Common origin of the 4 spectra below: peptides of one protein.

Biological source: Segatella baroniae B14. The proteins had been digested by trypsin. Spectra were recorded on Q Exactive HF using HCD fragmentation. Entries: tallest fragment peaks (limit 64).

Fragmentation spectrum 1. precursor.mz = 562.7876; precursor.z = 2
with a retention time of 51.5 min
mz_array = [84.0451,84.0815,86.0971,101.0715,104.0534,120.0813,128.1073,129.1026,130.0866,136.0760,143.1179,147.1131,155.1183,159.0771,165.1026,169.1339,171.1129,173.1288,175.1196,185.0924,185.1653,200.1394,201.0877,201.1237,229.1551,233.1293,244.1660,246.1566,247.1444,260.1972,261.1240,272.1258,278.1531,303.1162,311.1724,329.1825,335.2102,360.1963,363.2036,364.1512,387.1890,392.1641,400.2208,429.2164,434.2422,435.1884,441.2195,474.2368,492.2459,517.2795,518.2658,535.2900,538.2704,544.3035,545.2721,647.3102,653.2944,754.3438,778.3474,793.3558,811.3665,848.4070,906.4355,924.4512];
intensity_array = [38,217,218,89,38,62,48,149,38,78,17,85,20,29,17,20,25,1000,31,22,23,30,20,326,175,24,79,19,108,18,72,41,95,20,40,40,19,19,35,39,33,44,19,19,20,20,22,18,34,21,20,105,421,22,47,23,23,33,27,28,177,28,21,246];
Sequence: TVLGTDPYMK
ID confidence: 0.99
Alternative assignments: none found
Annotated peaks:
84.0815 → Imm-K-NH3
86.0971 → Imm-L/I
104.0534 → Imm-M
129.1026 → y1-H2O
130.0866 → y1-NH3
136.0760 → Imm-Y
143.1179 → LG-CO internal
147.1131 → y1
159.0771 → GT internal
171.1129 → LG internal
173.1288 → a2
201.1237 → b2
261.1240 → y2-NH3
278.1531 → y2
387.1890 → LGTD internal
392.1641 → PYM internal
441.2195 → y3
538.2704 → y4
653.2944 → y5
754.3438 → y6
793.3558 → y7-H2O
811.3665 → y7
906.4355 → y8-H2O
924.4512 → y8

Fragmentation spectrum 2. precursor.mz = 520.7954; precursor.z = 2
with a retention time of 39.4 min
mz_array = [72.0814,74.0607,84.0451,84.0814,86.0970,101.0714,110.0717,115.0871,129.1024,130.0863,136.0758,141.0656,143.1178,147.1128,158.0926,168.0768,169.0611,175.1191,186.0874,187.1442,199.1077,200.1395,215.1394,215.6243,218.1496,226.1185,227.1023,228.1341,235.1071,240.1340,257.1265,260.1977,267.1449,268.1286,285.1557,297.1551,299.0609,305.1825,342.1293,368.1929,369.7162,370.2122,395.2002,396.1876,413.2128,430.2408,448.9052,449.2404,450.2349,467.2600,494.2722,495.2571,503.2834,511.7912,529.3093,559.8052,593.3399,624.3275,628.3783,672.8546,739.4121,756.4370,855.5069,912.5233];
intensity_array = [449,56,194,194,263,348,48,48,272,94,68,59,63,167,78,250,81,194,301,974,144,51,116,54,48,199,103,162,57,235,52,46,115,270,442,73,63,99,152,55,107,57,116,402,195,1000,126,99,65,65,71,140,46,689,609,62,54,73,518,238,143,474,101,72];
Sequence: QGVQVVPSAR
ID confidence: 0.99
Alternative assignments: none found
Annotated peaks:
72.0814 → Imm-V
84.0451 → Imm-Q-NH3
101.0714 → a1
158.0926 → a2
168.0768 → b2-H2O
169.0611 → b2-NH3
175.1191 → y1
186.0874 → b2
200.1395 → VQ-CO internal
228.1341 → VQ internal
267.1449 → b3-H2O
268.1286 → b3-NH3
285.1557 → b3
369.7162 → y7-H2O++
370.2122 → y7-NH3++
395.2002 → b4-H2O
396.1876 → b4-NH3
413.2128 → b4
430.2408 → y4
494.2722 → b5-H2O
495.2571 → b5-NH3
511.7912 → precursor-H2O++
529.3093 → y5
593.3399 → b6-H2O
628.3783 → y6
739.4121 → y7-NH3
756.4370 → y7
855.5069 → y8
912.5233 → y9

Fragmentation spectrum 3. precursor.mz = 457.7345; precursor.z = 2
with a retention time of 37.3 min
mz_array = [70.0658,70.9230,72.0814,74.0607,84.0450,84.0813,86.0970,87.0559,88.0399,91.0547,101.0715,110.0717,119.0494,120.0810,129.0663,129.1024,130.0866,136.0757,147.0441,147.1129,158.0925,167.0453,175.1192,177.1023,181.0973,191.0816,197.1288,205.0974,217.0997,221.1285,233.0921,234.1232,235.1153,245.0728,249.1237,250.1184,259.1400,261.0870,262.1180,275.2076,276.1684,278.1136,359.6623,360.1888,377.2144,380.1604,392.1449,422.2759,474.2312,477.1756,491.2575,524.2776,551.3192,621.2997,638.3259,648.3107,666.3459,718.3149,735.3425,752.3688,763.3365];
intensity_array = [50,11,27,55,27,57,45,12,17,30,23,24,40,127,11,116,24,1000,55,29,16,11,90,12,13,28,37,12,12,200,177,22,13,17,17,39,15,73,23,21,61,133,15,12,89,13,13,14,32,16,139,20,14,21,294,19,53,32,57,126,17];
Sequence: TFDEFKK
ID confidence: 0.99
Alternative assignments: none found
Annotated peaks:
74.0607 → a1
84.0450 → Imm-E-H2O
84.0813 → Imm-K-NH3
88.0399 → Imm-D
120.0810 → Imm-F
129.1024 → y1-H2O
130.0866 → y1-NH3
147.1129 → y1
221.1285 → a2
249.1237 → b2
275.2076 → y2
422.2759 → y3
551.3192 → y4
666.3459 → y5
Looks chimeric with: YNFNTTR (2+, m/z 458.22): y1 175.1192, y2 276.1684, b2 278.1136, y3 377.2144, y4 491.2575, y5 638.3259, y6 752.3688

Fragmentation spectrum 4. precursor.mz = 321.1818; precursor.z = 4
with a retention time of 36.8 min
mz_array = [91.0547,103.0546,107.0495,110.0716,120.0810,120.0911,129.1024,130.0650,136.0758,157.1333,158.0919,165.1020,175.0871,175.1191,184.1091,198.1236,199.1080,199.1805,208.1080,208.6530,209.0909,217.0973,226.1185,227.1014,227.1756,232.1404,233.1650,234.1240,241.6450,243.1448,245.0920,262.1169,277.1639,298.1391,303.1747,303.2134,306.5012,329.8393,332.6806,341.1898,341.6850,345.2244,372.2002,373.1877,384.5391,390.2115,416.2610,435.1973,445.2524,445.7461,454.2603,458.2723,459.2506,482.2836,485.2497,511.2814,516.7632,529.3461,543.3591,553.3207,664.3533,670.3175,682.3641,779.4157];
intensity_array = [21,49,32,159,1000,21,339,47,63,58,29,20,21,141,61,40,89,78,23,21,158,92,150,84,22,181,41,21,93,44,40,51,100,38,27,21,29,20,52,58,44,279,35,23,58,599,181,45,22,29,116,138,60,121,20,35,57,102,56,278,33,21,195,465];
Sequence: IFNKPEAHIGR
ID confidence: 0.99
Alternative assignments: none found
Annotated peaks:
110.0716 → Imm-H
120.0810 → Imm-F
158.0919 → y1-NH3
175.1191 → y1
199.1080 → PE-CO internal
209.0909 → PE-H2O internal
227.1014 → PE internal
232.1404 → y2
233.1650 → a2
234.1240 → FN-CO internal
241.6450 → y4++
243.1448 → NK internal
262.1169 → FN internal
277.1639 → y5++
298.1391 → PEA internal
303.1747 → y8+++
332.6806 → y6-H2O++
341.1898 → y9+++
341.6850 → y6++
345.2244 → y3
390.2115 → y7++
435.1973 → PEAH internal
445.2524 → y8-H2O++
445.7461 → y8-NH3++
454.2603 → y8++
482.2836 → y4
511.2814 → y9++
553.3207 → y5
664.3533 → y6-H2O
682.3641 → y6
779.4157 → y7

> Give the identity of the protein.
Formate-dependent phosphoribosylglycinamide formyltransferase (purT, D8DVK9).

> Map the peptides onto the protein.
QGVQVVPSAR (86-95), TFDEFKK (126-132), IFNKPEAHIGR (345-355), TVLGTDPYMK (383-392).

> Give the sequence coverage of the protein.
Coverage 10% (38/393 residues).